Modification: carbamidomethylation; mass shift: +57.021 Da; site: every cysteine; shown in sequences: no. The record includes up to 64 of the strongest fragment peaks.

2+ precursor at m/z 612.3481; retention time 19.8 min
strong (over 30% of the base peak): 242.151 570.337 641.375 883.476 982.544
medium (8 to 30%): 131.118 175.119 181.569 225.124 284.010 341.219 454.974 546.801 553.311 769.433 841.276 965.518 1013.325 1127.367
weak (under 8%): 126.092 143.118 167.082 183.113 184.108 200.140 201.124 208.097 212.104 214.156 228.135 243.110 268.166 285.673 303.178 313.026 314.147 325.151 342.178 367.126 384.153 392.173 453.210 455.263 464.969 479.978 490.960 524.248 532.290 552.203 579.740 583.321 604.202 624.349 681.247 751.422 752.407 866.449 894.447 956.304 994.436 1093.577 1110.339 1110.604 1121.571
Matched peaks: 175.119 (y(1) +R) | 303.178 (y(2) +Q) | 570.337 (y(4) +PK[Acetyl]) | 641.375 (y(5) +A) | 769.433 (y(6) +Q) | 883.476 (y(7) +N) | 982.544 (y(8) +V) | 1110.604 (y(9) +Q) | 242.151 (b(2) +IQ) | 341.219 (b(3) +V) | 455.263 (b(4) +N) | 583.321 (b(5) +Q) | 553.311 (y(4)-NH3) | 624.349 (y(5)-NH3) | 752.407 (y(6)-NH3) | 866.449 (y(7)-NH3) | 965.518 (y(8)-NH3) | 1093.577 (y(9)-NH3) | 225.124 (b(2)-NH3) | 214.156 (a(2)) | 200.140 (int QV-CO) | 228.135 (int QV) | 243.110 (int NQ) | 268.166 (int PK[Acetyl]) | 314.147 (int NQA) | 342.178 (int QVN) | 126.092 (imm(K(ac)-NH3)) | 143.118 (imm(K(ac)))
Best match: IQVNQAPK[Acetyl]QR
P(correct): 99%
Modified residues: acetylation on K8
Formula: C52H90N18O16
Precursor mass error: +2.8 ppm
Observed mass: 1222.682 Da
Stretches of unproven order: P7-K8

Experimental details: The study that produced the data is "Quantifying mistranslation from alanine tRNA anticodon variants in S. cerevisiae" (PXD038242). This sample is of Saccharomyces cerevisiae origin. Recorded for this sample: material: cells; medium: medium lacking leucine and uracil. Cleaved with trypsin. Instrument and fragmentation method: Orbitrap Eclipse, HCD.